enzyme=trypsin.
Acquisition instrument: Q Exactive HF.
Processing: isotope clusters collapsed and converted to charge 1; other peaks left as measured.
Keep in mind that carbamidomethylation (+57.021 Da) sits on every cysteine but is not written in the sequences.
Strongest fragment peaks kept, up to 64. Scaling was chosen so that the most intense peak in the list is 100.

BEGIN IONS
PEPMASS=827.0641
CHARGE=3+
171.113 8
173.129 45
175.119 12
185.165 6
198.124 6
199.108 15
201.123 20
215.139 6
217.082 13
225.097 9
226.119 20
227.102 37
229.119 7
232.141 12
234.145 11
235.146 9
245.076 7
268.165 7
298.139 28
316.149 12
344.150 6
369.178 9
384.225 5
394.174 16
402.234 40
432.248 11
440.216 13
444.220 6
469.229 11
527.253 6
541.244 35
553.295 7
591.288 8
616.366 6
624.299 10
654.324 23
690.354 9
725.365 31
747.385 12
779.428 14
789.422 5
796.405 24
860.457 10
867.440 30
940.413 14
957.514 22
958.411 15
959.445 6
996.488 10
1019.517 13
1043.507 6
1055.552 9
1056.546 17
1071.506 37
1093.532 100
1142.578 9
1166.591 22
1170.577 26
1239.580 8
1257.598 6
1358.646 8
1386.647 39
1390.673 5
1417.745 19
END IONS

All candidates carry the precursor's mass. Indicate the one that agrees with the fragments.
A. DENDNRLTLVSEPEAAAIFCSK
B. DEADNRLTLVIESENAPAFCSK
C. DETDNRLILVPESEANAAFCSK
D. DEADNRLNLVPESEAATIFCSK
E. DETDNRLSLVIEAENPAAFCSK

DENDNRLTLVSEPEAAAIFCSK, labeled A. How many b and y ions match? 16 for A, 5 for B, 5 for C, 6 for D and 5 for E.

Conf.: 0.99
Fragment matches: 199.108 -> EP-CO internal, 215.139 -> LT internal, 217.082 -> a2, 227.102 -> EP internal, 234.145 -> y2, 245.076 -> b2, 298.139 -> PEA internal, 316.149 -> VSE internal, 369.178 -> PEAA internal, 394.174 -> y3, 440.216 -> PEAAA internal, 527.253 -> b9-H2O++, 541.244 -> y4, 553.295 -> PEAAAI internal, 654.324 -> y5, 725.365 -> y6, 796.405 -> y7, 867.440 -> y8, 940.413 -> b8-H2O, 958.411 -> b8, 996.488 -> y9, 1043.507 -> b19++, 1071.506 -> b9, 1093.532 -> y10, 1142.578 -> a10, 1170.577 -> b10, 1239.580 -> b11-H2O, 1257.598 -> b11, 1358.646 -> a12, 1386.647 -> b12, 1390.673 -> y13-H2O